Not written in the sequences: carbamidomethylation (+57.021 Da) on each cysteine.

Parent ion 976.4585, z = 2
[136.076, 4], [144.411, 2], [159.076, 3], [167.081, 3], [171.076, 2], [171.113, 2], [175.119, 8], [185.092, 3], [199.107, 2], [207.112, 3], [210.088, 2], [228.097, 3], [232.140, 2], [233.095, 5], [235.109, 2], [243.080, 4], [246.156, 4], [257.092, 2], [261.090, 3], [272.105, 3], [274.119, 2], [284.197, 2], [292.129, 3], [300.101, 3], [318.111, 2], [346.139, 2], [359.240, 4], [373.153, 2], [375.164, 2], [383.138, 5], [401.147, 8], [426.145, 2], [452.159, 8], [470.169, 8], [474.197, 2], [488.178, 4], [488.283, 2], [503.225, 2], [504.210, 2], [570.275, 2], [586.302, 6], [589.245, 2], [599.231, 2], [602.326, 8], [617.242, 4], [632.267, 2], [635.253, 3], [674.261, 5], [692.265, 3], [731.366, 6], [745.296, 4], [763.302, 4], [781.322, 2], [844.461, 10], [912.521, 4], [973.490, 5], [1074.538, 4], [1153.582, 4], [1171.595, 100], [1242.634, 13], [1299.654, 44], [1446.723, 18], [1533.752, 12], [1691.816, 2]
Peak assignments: 175.119: y1 +R, 246.156: y2 +A, 359.240: y3 +L, 488.283: y4 +E, 602.326: y5 +N, 731.366: y6 +E, 973.490: y8 +EL, 1074.538: y9 +T, 1171.595: y10 +P, 586.302: y10++, 1242.634: y11 +A, 1299.654: y12 +G, 1446.723: y13 +F, 1533.752: y14 +S, 1691.816: y16 +GT, 261.090: b2 +EM, 318.111: b3 +G, 781.322: b8, 1153.582: y10-H2O, 243.080: b2-H2O, 300.101: b3-H2O, 401.147: b4-H2O, 488.178: b5-H2O, 635.253: b6-H2O, 692.265: b7-H2O, 763.302: b8-H2O, 233.095: a2, 159.076: int GT, 171.113: int PT-CO, 199.107: int PT, 207.112: int SF-CO, 235.109: int SF, 274.119: int SFG-H2O, 292.129: int SFG, 570.275: int PTELE
Possible sequences: {"EMGTSFGAPTELENELAR": "99%"}
Modified residues: none; Mass error: +1.6 ppm; Matched intensity: 76%; Bonds covered: 15 of 17; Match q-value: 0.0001; Order taken from the database: E1-M2, E11-L12

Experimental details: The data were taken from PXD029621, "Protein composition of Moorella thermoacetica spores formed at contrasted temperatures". Sample species: Moorella thermoacetica ATCC 39073. Digest: trypsin. Recorded with HCD fragmentation (instrument: Exactive Plus).